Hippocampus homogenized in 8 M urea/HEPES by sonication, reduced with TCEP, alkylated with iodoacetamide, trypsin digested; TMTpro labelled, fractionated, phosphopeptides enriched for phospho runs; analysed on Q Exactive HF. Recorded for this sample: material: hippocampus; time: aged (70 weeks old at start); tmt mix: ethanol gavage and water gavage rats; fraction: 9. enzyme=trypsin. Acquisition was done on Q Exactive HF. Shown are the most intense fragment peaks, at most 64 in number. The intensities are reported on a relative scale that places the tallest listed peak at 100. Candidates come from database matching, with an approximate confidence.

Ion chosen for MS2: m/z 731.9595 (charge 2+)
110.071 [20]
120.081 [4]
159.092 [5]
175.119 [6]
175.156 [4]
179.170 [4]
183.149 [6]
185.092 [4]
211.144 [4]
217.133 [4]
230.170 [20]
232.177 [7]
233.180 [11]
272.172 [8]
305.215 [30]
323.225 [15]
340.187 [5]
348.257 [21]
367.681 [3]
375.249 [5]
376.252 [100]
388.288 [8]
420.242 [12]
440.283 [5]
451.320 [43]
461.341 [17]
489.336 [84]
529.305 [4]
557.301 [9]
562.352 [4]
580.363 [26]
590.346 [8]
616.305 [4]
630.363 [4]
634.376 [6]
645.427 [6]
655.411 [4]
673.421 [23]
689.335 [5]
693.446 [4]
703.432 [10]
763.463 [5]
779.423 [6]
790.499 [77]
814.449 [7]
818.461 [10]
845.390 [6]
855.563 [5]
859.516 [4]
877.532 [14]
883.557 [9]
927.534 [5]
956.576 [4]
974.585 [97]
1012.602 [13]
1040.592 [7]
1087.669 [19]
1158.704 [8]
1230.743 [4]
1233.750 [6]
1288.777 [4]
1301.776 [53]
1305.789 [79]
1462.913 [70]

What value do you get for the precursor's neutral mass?
M = (m/z − 1.00728) × 2 = 1461.904 Da.

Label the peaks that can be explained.
451.320 is y1 +K[+304.2071] | 580.363 is y2 +E | 693.446 is y3 +I | 790.499 is y4 +P | 877.532 is y5 +S | 974.585 is y6 +P | 1087.669 is y7 +L | 376.252 is b1 +[+304.2071]-A | 489.336 is b2 +L | 673.421 is b4 +PS | 883.557 is b6 +PI | 1012.602 is b7 +E | 562.352 is y2-H2O | 859.516 is y5-H2O | 956.576 is y6-H2O | 655.411 is b4-H2O | 348.257 is a1 | 461.341 is a2 | 645.427 is a4 | 855.563 is a6 | 1462.913 is p | 183.149 is internal LP-CO | 185.092 is internal PS | 211.144 is internal LP | 340.187 is internal PIE | 305.215 is whole tag

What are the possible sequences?
[+304.2071]-ALPSPIEK[+304.2071]
Confidence: secure
Close rivals: nothing close